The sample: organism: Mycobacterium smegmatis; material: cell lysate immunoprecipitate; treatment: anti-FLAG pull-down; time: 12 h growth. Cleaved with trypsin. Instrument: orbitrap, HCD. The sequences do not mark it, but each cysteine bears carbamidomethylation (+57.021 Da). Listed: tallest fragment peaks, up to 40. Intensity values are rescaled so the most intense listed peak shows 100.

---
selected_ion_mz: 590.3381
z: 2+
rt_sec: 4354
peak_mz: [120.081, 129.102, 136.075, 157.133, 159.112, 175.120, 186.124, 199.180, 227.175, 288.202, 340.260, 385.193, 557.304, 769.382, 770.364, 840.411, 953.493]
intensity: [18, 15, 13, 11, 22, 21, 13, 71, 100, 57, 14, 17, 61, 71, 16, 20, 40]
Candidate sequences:
1. ILLAPDGPDLR (confidence 0.99)
PTMs: none; Formula: C53H90N14O16; Monoisotopic mass: 1178.6659 Da; Explained intensity: 82%; Bonds covered: 6 of 10; Measured neutral mass: 1178.662 Da; Order not fixed by the main ion series: P5-D6, G7-D9
Matched peaks: 227.175 (b2); 199.180 (a2); 769.382 (y7); 557.304 (y5); 288.202 (y2); 953.493 (y9); 175.120 (y1); 840.411 (y8); 385.193 (y7++); 340.260 (b3)